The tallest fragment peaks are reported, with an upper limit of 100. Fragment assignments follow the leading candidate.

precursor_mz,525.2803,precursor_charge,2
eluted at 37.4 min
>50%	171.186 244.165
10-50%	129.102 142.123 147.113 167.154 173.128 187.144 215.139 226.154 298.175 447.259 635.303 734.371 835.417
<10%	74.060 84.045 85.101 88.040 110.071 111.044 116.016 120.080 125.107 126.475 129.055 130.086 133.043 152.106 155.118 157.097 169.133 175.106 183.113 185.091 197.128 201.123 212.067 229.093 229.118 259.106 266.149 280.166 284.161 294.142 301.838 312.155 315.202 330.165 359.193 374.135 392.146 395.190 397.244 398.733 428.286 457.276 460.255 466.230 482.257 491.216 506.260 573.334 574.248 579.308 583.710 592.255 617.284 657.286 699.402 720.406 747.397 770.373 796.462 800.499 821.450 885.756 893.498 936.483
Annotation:
- y1 +K, 147.11
- y2 +P, 244.17
- y3 +D, 359.19
- y4 +F, 506.26
- y5 +E, 635.30
- y6 +V, 734.37
- y7 +T, 835.42
- b2 +LT, 215.14
- y1-H2O, 129.10
- y1-NH3, 130.09
- y2-H2O, 226.15
- b2-H2O, 197.13
- b3-H2O, 298.18
- b4-H2O, 397.24
- a2, 187.14
- int(TV-CO), 173.13
- int(TV-H2O), 183.11
- int(TV), 201.12
- int(VE), 229.12
- int(TVE-H2O), 312.16
- int(TVE), 330.17
- int(EFD-H2O), 374.14
- int(EFD), 392.15
- int(VEFD), 491.22
- imm. T, 74.06
- imm. E-H2O, 84.05
- imm. D, 88.04
- imm. F, 120.08
Possible peptides:
- LTTVEFDPK [secure]
Molecular formula: C48H76N10O16 | Monoisotopic mass: 1048.5441 Da | Error: +1.9 ppm | Observed mass: 1048.546 Da

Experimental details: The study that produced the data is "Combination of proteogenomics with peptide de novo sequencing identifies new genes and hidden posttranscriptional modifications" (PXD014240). Taxon: Sordaria macrospora. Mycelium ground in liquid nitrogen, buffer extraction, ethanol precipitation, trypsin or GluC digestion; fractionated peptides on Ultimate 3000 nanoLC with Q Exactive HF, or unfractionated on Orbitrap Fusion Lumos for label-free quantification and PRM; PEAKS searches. Experimental condition: strain: R19027 (wild type); genotype: wild type; genome: PRJNA391581; material: mycelium; time: 7 days; medium: BMM liquid medium; method: trypsin digestion, pH 8. The proteins were cleaved with trypsin.